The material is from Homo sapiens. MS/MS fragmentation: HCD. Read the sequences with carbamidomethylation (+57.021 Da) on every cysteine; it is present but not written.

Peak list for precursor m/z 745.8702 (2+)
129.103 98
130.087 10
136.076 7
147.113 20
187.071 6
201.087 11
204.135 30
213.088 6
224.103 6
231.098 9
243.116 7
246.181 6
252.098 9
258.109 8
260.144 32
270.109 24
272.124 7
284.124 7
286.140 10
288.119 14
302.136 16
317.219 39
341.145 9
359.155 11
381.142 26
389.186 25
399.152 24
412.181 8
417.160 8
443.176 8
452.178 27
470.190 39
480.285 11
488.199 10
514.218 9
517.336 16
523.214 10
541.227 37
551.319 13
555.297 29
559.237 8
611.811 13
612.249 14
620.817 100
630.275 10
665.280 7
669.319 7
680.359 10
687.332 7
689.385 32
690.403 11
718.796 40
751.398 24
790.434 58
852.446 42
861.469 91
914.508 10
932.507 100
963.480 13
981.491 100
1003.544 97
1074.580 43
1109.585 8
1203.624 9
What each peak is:
  129.10 y1-H2O+
  130.09 y1-NH3+
  147.11 y1+
  187.07 b2+
  201.09 EA internal
  213.09 TE-H2O internal
  231.10 TE internal
  246.18 y2+
  270.11 b3-H2O+
  272.12 EAA internal
  284.12 TEA-H2O internal
  288.12 b3+
  302.14 TEA internal
  317.22 y3+
  359.16 GTEA internal
  399.15 b4-H2O+
  417.16 b4+
  470.19 b5-H2O+
  488.20 b5+
  517.34 y5+
  541.23 b6-H2O+
  559.24 b6+
  630.28 b7+
  689.39 y7+
  790.43 y8+
  861.47 y9+
  932.51 y10+
  1003.54 y11+
  1074.58 y12+
  1203.62 y13+
Likeliest peptide: EGTEAAAATGDSIAVK
How sure: confident, 99%
Calculated monoisotopic mass: 1489.7260 Da | From protein: Serpin B11 (SERPINB11, Q96P15) | Protein's organism: Homo sapiens | Measured neutral mass: 1489.726 Da | Residues the ladder does not order: E1-G2, G10-D11, S12-I13